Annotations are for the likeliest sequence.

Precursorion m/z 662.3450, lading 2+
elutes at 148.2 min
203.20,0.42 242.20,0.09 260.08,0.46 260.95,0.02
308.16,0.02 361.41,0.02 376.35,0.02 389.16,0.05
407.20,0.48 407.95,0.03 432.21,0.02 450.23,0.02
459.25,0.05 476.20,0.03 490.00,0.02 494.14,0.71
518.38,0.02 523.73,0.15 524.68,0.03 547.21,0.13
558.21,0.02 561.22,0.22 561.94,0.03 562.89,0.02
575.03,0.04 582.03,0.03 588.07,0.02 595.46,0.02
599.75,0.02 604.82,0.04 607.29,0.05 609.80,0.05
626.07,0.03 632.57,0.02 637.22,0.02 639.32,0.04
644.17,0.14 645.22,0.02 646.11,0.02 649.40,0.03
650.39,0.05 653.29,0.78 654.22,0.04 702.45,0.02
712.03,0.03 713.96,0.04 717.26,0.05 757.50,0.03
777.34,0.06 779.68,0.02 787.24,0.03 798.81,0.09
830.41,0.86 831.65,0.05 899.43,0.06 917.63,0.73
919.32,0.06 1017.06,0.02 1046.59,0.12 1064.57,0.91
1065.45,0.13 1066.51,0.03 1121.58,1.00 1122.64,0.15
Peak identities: y2 (203.20), y3-H2O (242.20), y3 (260.08), y4-H2O (389.16), y4 (407.20), b2 (432.21), y5-H2O (476.20), y5 (494.14), b3 (547.21), y6 (607.29), precursor-H2O++ (653.29), b5 (717.26), y8 (777.34), b6 (830.41), b7-H2O (899.43), b7 (917.63), b8-H2O (1046.59), b8 (1064.57), b8 isotope (1065.45), b9 (1121.58), b9 isotope (1122.64)
Best match: [TMT6plex]-MADLGLSFGPS - 99%
PTMs: a TMT 6/10/11-plex tag on the N-terminus
Error: +0.8 ppm
Intensity explained: 81%
Bond coverage: 7 of 10
From protein: Narbonolide/10-deoxymethynolide synthase PikA1 (PAPYR_8948, A0ABQ8U9J5)
Residues: 10367-10377
Species: Paratrimastix pyriformis
Measured neutral mass: 1322.675 Da

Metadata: Origin (species): Paratrimastix pyriformis. Conditions of this sample: material: cells; tmt channels: differential centrifugation subcellular fractions (LOPIT). The peptides come from proteins digested with trypsin. Peptides were fragmented with CID and the spectra were recorded on Orbitrap Fusion. Fragment tolerance: 0.5 m/z.